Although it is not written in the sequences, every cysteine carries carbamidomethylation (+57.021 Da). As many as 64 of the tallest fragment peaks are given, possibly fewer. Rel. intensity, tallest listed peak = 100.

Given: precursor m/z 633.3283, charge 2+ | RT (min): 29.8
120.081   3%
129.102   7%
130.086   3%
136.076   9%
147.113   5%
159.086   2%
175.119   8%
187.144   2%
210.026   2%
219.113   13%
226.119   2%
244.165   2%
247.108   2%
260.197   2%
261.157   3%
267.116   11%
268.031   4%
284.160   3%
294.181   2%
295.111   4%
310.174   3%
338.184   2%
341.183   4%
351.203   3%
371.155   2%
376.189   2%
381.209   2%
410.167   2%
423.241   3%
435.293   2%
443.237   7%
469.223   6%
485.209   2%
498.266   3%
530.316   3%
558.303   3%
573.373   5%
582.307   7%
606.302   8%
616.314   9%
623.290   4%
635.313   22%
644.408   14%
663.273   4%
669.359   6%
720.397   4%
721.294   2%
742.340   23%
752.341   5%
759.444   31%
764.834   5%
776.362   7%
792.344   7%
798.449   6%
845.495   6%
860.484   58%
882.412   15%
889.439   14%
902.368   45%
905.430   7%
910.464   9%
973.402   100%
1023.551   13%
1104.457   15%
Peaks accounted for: 136.076 is imm Y; 175.119 is y1; 573.373 is y5; 644.408 is y6; 759.444 is y7; 860.484 is y8; 1023.551 is y9
Rank 1: GANYTDAATLIR [99%]
Chemical formula: C54H88N16O19; Precursor error: +0.7 ppm; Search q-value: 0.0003; Source protein: DNA-directed RNA polymerase subunit beta (CHLRE_07g322176v5, A0A2K3DJ39); Protein positions: 219-230; Stretches of unproven order: G1-N3, A8-I11
Probably co-isolated: YMACCLMYR, charge 2, m/z 634.26; its peaks: 295.111 is b2; 338.184 is y2; 469.223 is y3; 582.307 is y4; 742.340 is y5; 902.368 is y6; 973.402 is y7

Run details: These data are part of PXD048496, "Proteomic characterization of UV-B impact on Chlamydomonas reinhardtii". The material is from Chlamydomonas reinhardtii. Sample conditions: material: cells, membrane-enriched pellet; treatment: control (UV-B blocked); time: 16 h; medium: High Salt Medium. Digestion of the proteins employed trypsin. Run on Q Exactive HF.